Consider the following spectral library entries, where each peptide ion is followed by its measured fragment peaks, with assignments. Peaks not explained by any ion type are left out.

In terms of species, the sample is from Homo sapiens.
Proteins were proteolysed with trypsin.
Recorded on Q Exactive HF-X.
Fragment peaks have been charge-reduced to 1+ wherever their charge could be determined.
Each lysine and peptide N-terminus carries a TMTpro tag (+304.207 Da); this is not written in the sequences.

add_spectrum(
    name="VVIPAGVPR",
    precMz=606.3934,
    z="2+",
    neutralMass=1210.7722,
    peak_mz=np.array([1211.778,255.145,616.437,503.352,404.283,596.352,272.172,305.214,175.119,808.505,325.187,841.548,226.119,376.288,579.326,709.436,112.087,158.093]),
    i=np.array([10000,5483,4614,3399,3333,3062,3026,2906,2822,2576,2113,1733,1652,1618,1309,1165,812,705]),
    annotation=["precursor","y2-NH3","b3","b2","b1","y6","y2","whole tag","y1","y8","int(PAGV)","b6","int(PAG)","a1","y6-NH3","y7","imm. R-NH3","y1-NH3"]
)
Confidence: 0.99